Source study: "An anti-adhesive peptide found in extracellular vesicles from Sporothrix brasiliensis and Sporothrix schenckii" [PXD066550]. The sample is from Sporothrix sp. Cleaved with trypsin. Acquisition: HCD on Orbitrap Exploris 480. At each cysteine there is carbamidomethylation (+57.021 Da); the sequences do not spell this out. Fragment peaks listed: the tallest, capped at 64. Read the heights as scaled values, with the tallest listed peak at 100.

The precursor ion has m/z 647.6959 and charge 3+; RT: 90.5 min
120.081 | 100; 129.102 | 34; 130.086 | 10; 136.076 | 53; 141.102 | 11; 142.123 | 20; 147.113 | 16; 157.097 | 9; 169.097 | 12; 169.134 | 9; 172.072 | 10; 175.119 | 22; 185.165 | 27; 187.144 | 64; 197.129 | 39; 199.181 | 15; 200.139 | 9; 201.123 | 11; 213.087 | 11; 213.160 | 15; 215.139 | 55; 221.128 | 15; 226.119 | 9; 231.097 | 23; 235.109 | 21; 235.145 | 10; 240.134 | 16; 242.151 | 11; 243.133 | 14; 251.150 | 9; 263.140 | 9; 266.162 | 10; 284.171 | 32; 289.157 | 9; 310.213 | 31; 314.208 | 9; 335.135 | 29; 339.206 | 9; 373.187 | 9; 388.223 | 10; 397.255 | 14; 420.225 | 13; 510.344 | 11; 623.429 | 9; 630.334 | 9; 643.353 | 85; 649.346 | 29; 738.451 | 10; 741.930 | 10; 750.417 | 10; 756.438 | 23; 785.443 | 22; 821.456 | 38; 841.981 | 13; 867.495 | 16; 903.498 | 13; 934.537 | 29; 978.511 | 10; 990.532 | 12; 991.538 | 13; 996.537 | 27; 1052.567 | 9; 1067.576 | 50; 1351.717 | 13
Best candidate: ITLVYGNIAEEDILLHK
Posterior probability: 99%
Modifications: none
Theoretical neutral mass: 1940.0619 Da
Precursor error: +2.1 ppm
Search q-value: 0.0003
Stretches of unproven order: I1-T2, L3-Y5, G6-I8
Labelled peaks:
- a2, 187.144
- b2, 215.139
- imm. Y, 136.076
- y9, 1067.576
- b2-H2O, 197.129
- y1-H2O, 129.102
- y2, 284.171
- b3-H2O, 310.213
- int. YGN, 335.135
- y8, 996.537
- y1, 147.113
- y7, 867.495
- y3, 397.255
- y12, 1351.717
- y4, 510.344
- y1-NH3, 130.086
- y2-H2O, 266.162
- y6, 738.451
- y5, 623.429
- int. TLV, 314.208